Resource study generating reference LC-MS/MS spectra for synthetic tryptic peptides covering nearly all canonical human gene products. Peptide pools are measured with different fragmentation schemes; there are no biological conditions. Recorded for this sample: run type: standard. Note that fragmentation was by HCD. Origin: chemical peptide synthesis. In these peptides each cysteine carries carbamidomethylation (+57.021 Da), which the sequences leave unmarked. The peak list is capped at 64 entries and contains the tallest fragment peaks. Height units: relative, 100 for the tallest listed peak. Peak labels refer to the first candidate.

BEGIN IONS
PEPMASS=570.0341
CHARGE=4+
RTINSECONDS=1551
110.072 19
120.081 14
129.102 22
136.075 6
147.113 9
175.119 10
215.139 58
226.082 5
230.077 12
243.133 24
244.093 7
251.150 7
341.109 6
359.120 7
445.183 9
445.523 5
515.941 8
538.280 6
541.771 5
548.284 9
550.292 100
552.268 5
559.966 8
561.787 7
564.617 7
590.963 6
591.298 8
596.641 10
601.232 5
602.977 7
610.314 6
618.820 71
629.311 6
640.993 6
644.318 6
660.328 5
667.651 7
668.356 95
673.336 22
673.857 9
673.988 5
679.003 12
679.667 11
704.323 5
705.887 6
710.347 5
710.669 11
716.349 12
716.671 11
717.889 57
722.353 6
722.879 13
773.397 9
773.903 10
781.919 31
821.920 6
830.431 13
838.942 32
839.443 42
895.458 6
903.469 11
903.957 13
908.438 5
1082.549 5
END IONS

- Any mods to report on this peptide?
  No, nothing to report.

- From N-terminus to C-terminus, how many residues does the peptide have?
  Length: 19 residues.

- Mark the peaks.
  175.119: y1 +R
660.328: y5
550.292: y9^2
618.820: y10^2 +H
668.356: y11^2 +V
717.889: y12^2 +V
781.919: y13^2 +Q
838.942: y14^2 +N
903.469: y15^2 +E
679.003: y17^3 +DN
243.133: b2 +LE
1082.549: y9-NH3
610.314: y10-NH3^2
773.397: y13-NH3^2
830.431: y14-NH3^2
722.353: b13-H2O^2
215.139: a2
226.082: internal NE-H2O
230.077: internal DN
244.093: internal NE
341.109: internal EDN-H2O
359.120: internal EDN
110.072: imm(H)
773.903: y13-NH3^2 iso1
839.443: y14^2 iso1

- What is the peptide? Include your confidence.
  {"LEDNENQVVHPSVRGNQWR": "99%"}

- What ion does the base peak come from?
  The peak at m/z 550.292 is y9^2: the last 9 residues (PSVRGNQWR), charge 2+.

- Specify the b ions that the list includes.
  b2.

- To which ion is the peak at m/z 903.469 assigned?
  The identity of the m/z 903.469 peak is y15^2: the last 15 residues (ENQVVHPSVRGNQWR), charge 2+.

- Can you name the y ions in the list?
  y1, y5, y9, y10, y11, y12, y13, y14, y15 and y17.